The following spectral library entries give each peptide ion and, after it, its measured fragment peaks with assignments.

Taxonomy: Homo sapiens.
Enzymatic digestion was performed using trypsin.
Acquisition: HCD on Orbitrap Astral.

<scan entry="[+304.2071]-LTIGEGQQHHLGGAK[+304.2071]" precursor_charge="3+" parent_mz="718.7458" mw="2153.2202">
<masses>110.071 136.074 146.092 183.149 187.143 223.156 230.169 247.129 251.149 270.107 275.124 305.213 406.702 418.299 418.334 443.279 443.775 450.321 451.320 475.249 501.337 519.348 546.803 548.805 579.380 588.264 603.848 605.804 609.838 620.852 632.433 634.845 636.398 645.361 646.383 653.473 668.874 669.939 680.372 680.870 681.883 686.889 688.928 689.383 689.446 703.876 713.406 729.316 730.374 731.473 738.744 749.480 762.397 780.406 788.434 800.423 816.943 819.499 823.923 843.441 855.447 858.476 867.479 868.964 877.615 886.480 886.545 892.456 918.553 973.040 976.539 980.538 989.050 992.543 997.054 997.548 1000.055 1003.577 1011.559 1024.604 1061.807 1069.261 1104.691 1106.653 1107.592 1131.634 1142.589 1175.085 1240.697 1244.625 1268.715 1275.616 1316.674 1343.505 1358.697 1594.844 1769.900 1821.981 1831.936 1839.979</masses>
<heights>100 7 5 5 9 16 9 5 13 7 11 22 6 29 5 5 14 5 11 11 7 14 6 6 8 6 10 5 5 12 8 15 68 5 6 5 16 41 7 10 15 9 10 18 6 11 19 5 6 5 7 30 7 5 6 5 20 9 7 5 5 10 6 8 5 10 18 5 12 5 8 11 15 10 10 27 15 19 7 10 12 10 6 7 5 22 5 5 12 8 10 5 7 5 5 6 6 5 5 7</heights>
<ann>"immonium H" "" "" "" "" "" "" "" "" "" "" "intact tag" "" "b1" "" "" "y6(2+)" "" "y1" "" "b2-18" "b2" "" "" "y3" "" "" "" "" "" "b3" "b9(2+)" "y4" "" "" "" "y10(2+)" "" "" "" "" "" "" "" "b4" "" "" "" "" "" "" "y5" "" "" "b12(2+)" "" "b13(2+)" "" "" "" "" "" "" "y14(2+)" "" "" "y6" "" "" "" "" "" "" "" "" "" "" "b7" "" "" "" "" "" "" "" "b8" "" "" "" "" "" "" "" "" "" "" "" "" "" ""</ann>
</scan>
Estimated confidence: 0.99